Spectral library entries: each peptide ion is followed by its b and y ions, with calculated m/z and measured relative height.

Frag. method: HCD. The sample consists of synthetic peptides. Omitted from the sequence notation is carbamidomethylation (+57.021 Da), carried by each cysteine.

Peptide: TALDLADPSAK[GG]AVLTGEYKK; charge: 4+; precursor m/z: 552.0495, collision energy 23
147.113,"20" "y1"
173.092,"470" "b2"
286.176,"70" "b3"
363.195,"50" "y6^2"
401.203,"90" "b4"
419.737,"40" "y7^2"
502.616,"1000" "y13^3"
504.790,"20" "y9^2"
514.287,"90" "b5"
540.958,"50" "y14^3"
564.637,"60" "y15^3"
567.314,"40" "y4"
585.324,"60" "b6"
602.332,"240" "y16^3"
624.335,"110" "y5"
625.859,"50" "y10^2"
634.828,"20" "b12^2"
640.674,"300" "y17^3"
661.377,"60" "y11^2"
678.369,"1000" "y18^3"
700.351,"220" "b7"
702.048,"70" "y19^3"
704.893,"60" "y12^2"
725.383,"350" "y6"
753.420,"520" "y13^2"
810.933,"240" "y14^2"
838.467,"60" "y7"
846.452,"350" "y15^2"
902.994,"190" "y16^2"
960.507,"120" "y17^2"

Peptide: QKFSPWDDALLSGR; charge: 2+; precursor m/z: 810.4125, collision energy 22
404.229,"333" "b3"
1129.564,"1000" "y10"
1216.596,"667" "y11"
1363.664,"667" "y12"

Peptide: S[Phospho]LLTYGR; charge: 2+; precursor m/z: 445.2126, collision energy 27
175.119,"40" "y1"
232.140,"40" "y2"
248.629,"10" "y4^2"
281.090,"70" "b2"
305.171,"70" "y5^2"
394.174,"50" "b3"
395.204,"210" "y3"
496.251,"1000" "y4"
609.336,"500" "y5"
722.420,"70" "y6"

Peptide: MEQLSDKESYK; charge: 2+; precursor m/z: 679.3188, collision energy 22
147.113,"190" "y1"
261.090,"290" "b2"
310.176,"90" "y2"
389.149,"550" "b3"
397.208,"290" "y3"
502.233,"200" "b4"
526.251,"70" "y4"
549.277,"1000" "y9^2"
589.265,"30" "b5"
613.799,"360" "y10^2"
654.346,"400" "y5"
704.292,"220" "b6"
769.373,"140" "y6"
856.405,"730" "y7"
961.430,"180" "b8"
969.489,"400" "y8"
1048.462,"90" "b9"
1097.547,"290" "y9"
1211.525,"160" "b10"
1226.590,"30" "y10"

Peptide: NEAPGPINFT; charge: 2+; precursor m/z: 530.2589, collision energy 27
120.066,"390" "y1"
244.093,"1000" "b2"
267.134,"380" "y2"
315.130,"740" "b3"
381.177,"70" "y3"
412.183,"30" "b4"
469.204,"140" "b5"
566.257,"90" "b6"
591.314,"60" "y5"
648.335,"40" "y6"
679.341,"210" "b7"
745.388,"570" "y7"
793.384,"440" "b8"
816.425,"90" "y8"
940.452,"40" "b9"

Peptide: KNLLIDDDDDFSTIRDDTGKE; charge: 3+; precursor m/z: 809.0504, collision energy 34
148.060,"533" "y1"
243.145,"666" "b2"
276.155,"733" "y2"
333.177,"467" "y3"
356.229,"1000" "b3"
434.225,"800" "y4"
469.313,"800" "b4"
549.251,"133" "y5"
561.275,"133" "y10^2"
582.397,"533" "b5"
634.810,"267" "y11^2"
664.278,"133" "y6"
692.323,"133" "y12^2"
697.424,"200" "b6"
749.836,"133" "y13^2"
803.386,"200" "b14^2"
807.350,"133" "y14^2"
812.451,"133" "b7"
820.380,"333" "y7"
864.863,"200" "y15^2"
922.377,"400" "y16^2"
927.478,"67" "b8"
933.464,"200" "y8"
978.919,"333" "y17^2"
996.463,"133" "b17^2"
1034.511,"267" "y9"
1042.505,"67" "b9"
1075.498,"133" "b19^2"
1121.543,"666" "y10"
1139.545,"67" "b20^2"
1157.532,"333" "b10"
1268.612,"200" "y11"
1383.639,"67" "y12"

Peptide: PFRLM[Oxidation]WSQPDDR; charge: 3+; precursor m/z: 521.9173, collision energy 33
175.119,"230" "y1"
245.128,"20" "b2"
251.616,"200" "y4^2"
257.660,"10" "b4^2"
290.146,"650" "y2"
331.178,"150" "b5^2"
401.230,"60" "b3"
405.173,"100" "y3"
424.218,"90" "b6^2"
467.734,"100" "b7^2"
502.226,"1000" "y4"
514.314,"30" "b4"
531.763,"40" "b8^2"
630.284,"160" "y5"
660.312,"80" "y10^2"
661.349,"230" "b5"
717.316,"160" "y6"
733.846,"240" "y11^2"
847.428,"50" "b6"
903.396,"50" "y7"
934.460,"90" "b7"
1062.519,"40" "b8"

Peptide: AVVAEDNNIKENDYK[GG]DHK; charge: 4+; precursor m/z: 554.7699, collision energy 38
147.113,"130" "y1"
171.113,"1000" "b2"
270.181,"80" "b3"
284.172,"520" "y2"
399.199,"180" "y3"
402.704,"50" "y5^2"
460.217,"30" "y6^2"
517.239,"30" "y7^2"
581.760,"60" "y8^2"
641.337,"210" "y4"
645.807,"230" "y9^2"
702.349,"90" "y10^2"
759.371,"70" "y11^2"
804.400,"270" "y5"
816.392,"200" "y12^2"
873.906,"260" "y13^2"
919.427,"140" "y6"
938.427,"140" "y14^2"
973.946,"210" "y15^2"
1033.470,"240" "y7"
1035.480,"50" "b17^2"
1162.512,"360" "y8"
1290.607,"320" "y9"
1403.691,"50" "y10"

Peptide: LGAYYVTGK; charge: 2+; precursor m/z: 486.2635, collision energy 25
147.113,"20" "y1"
171.113,"540" "b2"
204.134,"70" "y2"
242.150,"240" "b3"
305.182,"180" "y3"
365.692,"30" "y6^2"
401.211,"60" "y7^2"
404.250,"130" "y4"
405.213,"40" "b4"
567.314,"400" "y5"
667.345,"10" "b6"
730.377,"420" "y6"
801.414,"490" "y7"
858.436,"1000" "y8"

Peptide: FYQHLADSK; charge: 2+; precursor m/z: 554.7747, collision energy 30
147.113,"300" "y1"
234.145,"1000" "y2"
311.139,"150" "b2"
349.172,"90" "y3"
399.709,"80" "y7^2"
420.209,"250" "y4"
439.198,"110" "b3"
481.241,"320" "y8^2"
533.293,"230" "y5"
576.257,"100" "b4"
670.352,"520" "y6"
689.341,"140" "b5"
760.378,"90" "b6"
798.410,"400" "y7"
875.405,"460" "b7"
961.474,"130" "y8"
962.437,"70" "b8"